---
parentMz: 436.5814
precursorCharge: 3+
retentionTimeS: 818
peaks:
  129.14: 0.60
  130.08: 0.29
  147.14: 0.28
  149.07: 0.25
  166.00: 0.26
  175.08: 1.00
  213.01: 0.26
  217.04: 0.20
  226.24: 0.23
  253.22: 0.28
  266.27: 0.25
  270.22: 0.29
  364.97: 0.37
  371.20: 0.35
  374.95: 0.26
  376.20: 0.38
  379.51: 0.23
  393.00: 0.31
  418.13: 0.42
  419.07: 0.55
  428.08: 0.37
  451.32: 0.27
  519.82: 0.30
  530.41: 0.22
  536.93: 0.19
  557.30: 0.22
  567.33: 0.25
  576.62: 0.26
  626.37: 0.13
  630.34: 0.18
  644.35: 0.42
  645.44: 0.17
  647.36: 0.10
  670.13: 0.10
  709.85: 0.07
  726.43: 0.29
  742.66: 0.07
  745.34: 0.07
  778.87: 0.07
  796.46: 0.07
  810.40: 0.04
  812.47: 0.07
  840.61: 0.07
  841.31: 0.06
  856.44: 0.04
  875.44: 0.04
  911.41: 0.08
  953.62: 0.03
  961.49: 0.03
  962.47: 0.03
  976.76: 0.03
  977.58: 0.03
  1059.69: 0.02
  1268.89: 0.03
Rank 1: LRASESPVHRR
Est. probability: 99%
Modified residues: none | Calculated monoisotopic mass: 1306.7218 Da | Matched intensity: 40% | Bonds covered: 7 of 10 | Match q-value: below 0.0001 | Source protein: Polyisoprenoid diphosphate/phosphate phosphohydrolase PLPP6 (PLPP6, Q8IY26) | Organism: Homo sapiens | Neutral mass: 1306.722 Da
Annotated peaks:
y1	175.08
y2++	166.00
y4	567.33
y6++	376.20
y9++	519.82
b2	270.22
b5	557.30
b6	644.35
b7++	371.20
b8	840.61
y3-NH3	451.32
y5-NH3	647.36
b2-NH3	253.22
b6-H2O	626.37
a8	812.47
b6 iso1	645.44

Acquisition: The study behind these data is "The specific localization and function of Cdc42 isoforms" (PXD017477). Sampled organism(s): Homo sapiens. Conditions of this sample: strain: HEK; material: cell lysate; extract: GFP-Trap immunoprecipitation, on-bead trypsin/LysC digest; time: 2 days after transfection. The protease used was trypsin. Instrument: Orbitrap Fusion (fragmentation by HCD). The fragment scans are low resolution (about ±0.5 m/z).